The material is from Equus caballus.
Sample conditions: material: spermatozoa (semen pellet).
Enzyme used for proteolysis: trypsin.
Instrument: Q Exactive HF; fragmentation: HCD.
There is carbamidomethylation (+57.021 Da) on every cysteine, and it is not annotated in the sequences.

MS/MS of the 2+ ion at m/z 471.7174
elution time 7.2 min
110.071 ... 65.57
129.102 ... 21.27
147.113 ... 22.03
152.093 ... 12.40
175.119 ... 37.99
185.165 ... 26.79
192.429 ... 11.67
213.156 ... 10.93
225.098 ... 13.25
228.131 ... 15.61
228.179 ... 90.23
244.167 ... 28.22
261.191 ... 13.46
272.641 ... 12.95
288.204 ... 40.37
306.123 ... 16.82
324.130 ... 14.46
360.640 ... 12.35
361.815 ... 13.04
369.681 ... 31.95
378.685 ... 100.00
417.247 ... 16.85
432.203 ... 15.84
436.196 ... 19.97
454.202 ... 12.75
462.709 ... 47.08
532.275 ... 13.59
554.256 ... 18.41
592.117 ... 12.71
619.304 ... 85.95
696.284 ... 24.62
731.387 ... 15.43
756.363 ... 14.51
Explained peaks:
ion	m/z
y1 +R	175.119
y2 +I	288.204
y3 +E	417.247
y4 +D	532.275
y5 +S	619.304
y6 +H	756.363
y6++	378.685
y7++ +D	436.196
b3 +ADH	324.130
y6-H2O++	369.681
b3-H2O	306.123
parent-H2O++	462.709
int(HS)	225.098
Imm-H	110.071
Likeliest peptide: ADHSDEIR [99%]
Molecular formula: C37H59N13O16 | Monoisotopic mass: 941.4203 Da | Mass error: -0.0 ppm | Share of listed intensity explained: 57% | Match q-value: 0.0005 | Source protein: Carboxylic ester hydrolase (CES5A, F7C7A8) | Measured neutral mass: 941.420 Da | Order taken from the database: none